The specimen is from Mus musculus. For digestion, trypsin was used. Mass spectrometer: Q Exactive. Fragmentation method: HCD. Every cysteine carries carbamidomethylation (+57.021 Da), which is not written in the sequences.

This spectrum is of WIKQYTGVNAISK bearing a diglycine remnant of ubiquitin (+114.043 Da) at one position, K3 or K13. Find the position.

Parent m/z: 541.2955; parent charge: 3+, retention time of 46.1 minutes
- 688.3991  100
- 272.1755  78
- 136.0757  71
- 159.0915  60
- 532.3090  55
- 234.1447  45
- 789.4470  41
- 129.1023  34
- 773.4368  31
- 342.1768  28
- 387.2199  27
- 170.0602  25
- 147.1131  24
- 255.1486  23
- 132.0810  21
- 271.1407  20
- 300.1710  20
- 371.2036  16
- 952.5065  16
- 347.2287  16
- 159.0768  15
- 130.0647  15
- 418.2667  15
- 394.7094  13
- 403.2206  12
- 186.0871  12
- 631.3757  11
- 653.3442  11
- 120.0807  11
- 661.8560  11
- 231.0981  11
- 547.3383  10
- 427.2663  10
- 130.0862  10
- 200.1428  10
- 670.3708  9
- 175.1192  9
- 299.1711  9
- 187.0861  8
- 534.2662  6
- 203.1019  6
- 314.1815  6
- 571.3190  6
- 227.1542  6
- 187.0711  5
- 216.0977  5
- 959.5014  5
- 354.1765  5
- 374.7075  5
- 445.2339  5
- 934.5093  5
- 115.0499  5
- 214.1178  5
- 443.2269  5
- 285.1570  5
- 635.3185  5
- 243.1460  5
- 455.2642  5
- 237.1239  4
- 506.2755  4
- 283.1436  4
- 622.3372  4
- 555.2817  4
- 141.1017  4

For y2 at 234.1447, y7 at 688.3991 and y8 at 789.4470, K3 gives a match and placement on K13 gives none. The modification lies on K3, hence WIK(gg)QYTGVNAISK.

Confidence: almost certain, 99%
Peak annotations: 129.1023 is y1-H2O; 130.0862 is y1-NH3; 136.0757 is imm. Y; 147.1131 is y1; 159.0768 is int TG; 159.0915 is imm. W; 186.0871 is int NA; 214.1178 is int VN; 234.1447 is y2; 271.1407 is int GVN; 272.1755 is a2; 285.1570 is int VNA; 299.1711 is int NAI; 300.1710 is b2; 342.1768 is int GVNA; 347.2287 is y3; 371.2036 is int K(gg)Q; 418.2667 is y4; 532.3090 is y5; 534.2662 is int K(gg)QY; 631.3757 is y6; 635.3185 is int K(gg)QYT; 653.3442 is b4-NH3; 661.8560 is y11^2; 670.3708 is b4; 688.3991 is y7; 789.4470 is y8; 952.5065 is y9